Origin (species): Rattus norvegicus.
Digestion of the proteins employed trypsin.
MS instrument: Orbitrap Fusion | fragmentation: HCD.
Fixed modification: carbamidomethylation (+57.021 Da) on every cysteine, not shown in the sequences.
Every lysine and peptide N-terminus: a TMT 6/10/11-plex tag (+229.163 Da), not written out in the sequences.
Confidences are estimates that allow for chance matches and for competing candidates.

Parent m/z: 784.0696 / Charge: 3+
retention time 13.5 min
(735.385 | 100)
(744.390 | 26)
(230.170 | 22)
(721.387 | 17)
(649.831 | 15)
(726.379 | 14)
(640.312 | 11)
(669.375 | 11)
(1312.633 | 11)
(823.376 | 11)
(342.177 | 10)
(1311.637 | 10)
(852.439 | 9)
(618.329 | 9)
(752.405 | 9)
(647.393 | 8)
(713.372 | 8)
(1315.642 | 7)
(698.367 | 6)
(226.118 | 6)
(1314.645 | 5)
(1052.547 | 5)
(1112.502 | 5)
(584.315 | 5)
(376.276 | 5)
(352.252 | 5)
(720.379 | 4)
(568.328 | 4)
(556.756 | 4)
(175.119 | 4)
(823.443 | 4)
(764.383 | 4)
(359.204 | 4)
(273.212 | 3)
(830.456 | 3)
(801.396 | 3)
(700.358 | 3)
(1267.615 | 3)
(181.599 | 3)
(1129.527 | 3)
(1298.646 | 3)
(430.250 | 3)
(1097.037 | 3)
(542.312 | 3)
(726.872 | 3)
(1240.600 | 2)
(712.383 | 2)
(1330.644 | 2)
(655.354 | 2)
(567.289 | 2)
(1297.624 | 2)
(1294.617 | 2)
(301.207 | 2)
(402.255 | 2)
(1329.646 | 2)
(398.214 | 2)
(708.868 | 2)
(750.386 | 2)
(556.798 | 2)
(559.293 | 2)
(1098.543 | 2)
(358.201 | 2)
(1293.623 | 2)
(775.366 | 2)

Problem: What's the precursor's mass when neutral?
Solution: Evaluating 3 × (m/z − 1.00728) gives 2349.187 Da.

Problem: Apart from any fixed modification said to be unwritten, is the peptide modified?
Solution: Nope.

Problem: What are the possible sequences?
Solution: EAERPAAGTADTQAPAPQPSR
Reliability: confident

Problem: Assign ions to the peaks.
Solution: y1+ (175.119), y3+ (359.204), y5+ (584.315), y6+ (655.354), y7+ (752.405), y8+ (823.443), y10+ (1052.547), b2+ (430.250), b3+ (559.293), b4++ (358.201), b9++ (556.798), b11+ (1298.646), b11++ (649.831), b12++ (700.358), b13++ (764.383), y3-NH3+ (342.177), y5-NH3+ (567.289), y7-NH3+ (735.385), b4-NH3+ (698.367), b5-NH3++ (398.214), a2+ (402.255), PQ internal (226.118), whole tag (230.170)